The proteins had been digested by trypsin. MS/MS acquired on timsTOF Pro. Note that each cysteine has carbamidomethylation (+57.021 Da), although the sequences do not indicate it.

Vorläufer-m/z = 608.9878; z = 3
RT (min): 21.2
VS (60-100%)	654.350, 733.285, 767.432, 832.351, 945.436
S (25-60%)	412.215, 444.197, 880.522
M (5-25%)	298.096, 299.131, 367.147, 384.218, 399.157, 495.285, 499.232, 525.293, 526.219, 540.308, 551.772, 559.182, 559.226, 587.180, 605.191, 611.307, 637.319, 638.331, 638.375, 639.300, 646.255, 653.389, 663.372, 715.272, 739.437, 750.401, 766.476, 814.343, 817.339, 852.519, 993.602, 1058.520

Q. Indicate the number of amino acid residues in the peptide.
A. 16 residues in total.

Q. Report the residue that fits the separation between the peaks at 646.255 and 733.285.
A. That is a gap of 87.030, so it matches serine (S) (residue mass 87.032).

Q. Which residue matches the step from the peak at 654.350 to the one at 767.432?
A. Peak-to-peak difference 113.082; matches leucine or isoleucine (L/I), residue mass 113.084.

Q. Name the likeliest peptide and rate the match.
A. NLKPSNIILVSSDHCK
Reliability: almost certain, 99%

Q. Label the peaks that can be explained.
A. y3 = 444.197, y4 = 559.226, y5 = 646.255, y6 = 733.285, y6 2+ = 367.147, y7 = 832.351, y8 = 945.436, y9 = 1058.520, b5 = 540.308, b6 = 654.350, b7 = 767.432, b7 2+ = 384.218, b8 = 880.522, b9 = 993.602, y6-H2O = 715.272, y7-H2O = 814.343, b6-NH3 = 637.319, b7-NH3 = 750.401, a7 = 739.437, a8 = 852.519, internal HC = 298.096, internal PSN = 299.131, internal PSNI = 412.215

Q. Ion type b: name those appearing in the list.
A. b5, b6, b7, b8 and b9.

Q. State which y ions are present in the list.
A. y3, y4, y5, y6, y7, y8 and y9.

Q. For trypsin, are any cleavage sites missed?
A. No, none.